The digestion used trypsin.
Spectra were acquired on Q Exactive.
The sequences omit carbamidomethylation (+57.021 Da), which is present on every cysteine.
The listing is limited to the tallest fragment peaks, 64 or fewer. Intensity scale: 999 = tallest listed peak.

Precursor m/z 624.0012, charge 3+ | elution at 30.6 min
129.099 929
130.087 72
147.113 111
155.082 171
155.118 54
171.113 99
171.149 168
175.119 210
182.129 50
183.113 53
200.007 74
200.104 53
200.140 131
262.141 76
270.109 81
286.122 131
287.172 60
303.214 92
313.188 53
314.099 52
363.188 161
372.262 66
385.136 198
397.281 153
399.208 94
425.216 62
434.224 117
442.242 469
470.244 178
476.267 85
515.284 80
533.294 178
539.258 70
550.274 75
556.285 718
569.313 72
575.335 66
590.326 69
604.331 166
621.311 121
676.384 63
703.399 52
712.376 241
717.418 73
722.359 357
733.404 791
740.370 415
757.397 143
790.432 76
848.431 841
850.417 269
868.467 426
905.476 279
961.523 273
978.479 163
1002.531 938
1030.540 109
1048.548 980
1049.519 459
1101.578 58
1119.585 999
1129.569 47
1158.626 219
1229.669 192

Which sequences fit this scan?
RVADNPSKPGMLAVATDK 99%

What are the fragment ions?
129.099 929 none
130.087 72 y1-NH3
147.113 111 y1
155.082 171 none
155.118 54 none
171.113 99 none
171.149 168 none
175.119 210 none
182.129 50 none
183.113 53 none
200.007 74 none
200.104 53 none
200.140 131 none
262.141 76 y2
270.109 81 none
286.122 131 internal-PGM
287.172 60 none
303.214 92 none
313.188 53 internal-PSK
314.099 52 none
363.188 161 y3
372.262 66 none
385.136 198 none
397.281 153 none
399.208 94 internal-PGML
425.216 62 b4-NH3
434.224 117 y4
442.242 469 b4
470.244 178 internal-PGMLA
476.267 85 none
515.284 80 y5-H2O
533.294 178 y5
539.258 70 b5-NH3
550.274 75 none
556.285 718 b5
569.313 72 internal-PGMLAV
575.335 66 none
590.326 69 none
604.331 166 y6
621.311 121 none
676.384 63 none
703.399 52 none
712.376 241 a7
717.418 73 y7
722.359 357 b7-H2O
733.404 791 none
740.370 415 b7
757.397 143 none
790.432 76 none
848.431 841 none
850.417 269 none
868.467 426 b8
905.476 279 y9
961.523 273 none
978.479 163 none
1002.531 938 y10
1030.540 109 none
1048.548 980 none
1049.519 459 none
1101.578 58 none
1119.585 999 none
1129.569 47 none
1158.626 219 none
1229.669 192 none
Likely also present: VVAQQTANFNR, 2+, precursor 624.33. Ions: y1 175.119, y4 550.274, y5 621.311, y7 850.417, y8 978.479, y9 1049.519